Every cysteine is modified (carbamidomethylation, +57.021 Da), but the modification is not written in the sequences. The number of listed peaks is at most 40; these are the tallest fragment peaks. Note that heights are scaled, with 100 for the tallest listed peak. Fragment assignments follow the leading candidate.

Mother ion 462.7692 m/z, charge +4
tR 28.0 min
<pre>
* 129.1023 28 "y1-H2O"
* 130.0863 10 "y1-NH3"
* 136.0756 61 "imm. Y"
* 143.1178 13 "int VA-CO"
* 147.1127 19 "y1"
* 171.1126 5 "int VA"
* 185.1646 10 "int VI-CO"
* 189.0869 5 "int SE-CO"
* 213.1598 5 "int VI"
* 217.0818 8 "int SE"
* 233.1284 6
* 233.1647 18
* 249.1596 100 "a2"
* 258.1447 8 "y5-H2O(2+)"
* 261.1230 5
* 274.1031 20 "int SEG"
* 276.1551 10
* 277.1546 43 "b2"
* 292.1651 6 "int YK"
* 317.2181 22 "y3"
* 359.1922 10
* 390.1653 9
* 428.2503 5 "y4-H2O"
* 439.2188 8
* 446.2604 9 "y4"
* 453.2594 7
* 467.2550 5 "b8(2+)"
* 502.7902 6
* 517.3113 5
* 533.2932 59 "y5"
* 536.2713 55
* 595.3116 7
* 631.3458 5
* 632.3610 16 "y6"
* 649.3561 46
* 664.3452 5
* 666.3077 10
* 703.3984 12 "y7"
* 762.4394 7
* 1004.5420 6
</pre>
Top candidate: IYKEN[+0.9840]GKVIVAVSEGIK
Reliability: fairly confident
Competing matches: n/a
Mods: deamidation on N5; Formula: C84H142N20O26; Matched intensity: 68%; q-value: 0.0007; From protein: Pyrophosphate--fructose 6-phosphate 1-phosphotransferase (pfp, A3DCA6); Residues: 232-248; Organism: Acetivibrio thermocellus; Precursor neutral mass: 1847.048 Da

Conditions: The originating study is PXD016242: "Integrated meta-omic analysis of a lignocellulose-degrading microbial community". Experimental condition: organism: SEM1b microbial consortium (Ruminiclostridium thermocellum, Coprothermobacter proteolyticus, Methanothermobacter thermautotrophicus and others); material: cells from culture; medium: spruce cellulose medium; time: 23 h. Peptides were produced with trypsin as the protease. Instrument: Q Exactive, HCD.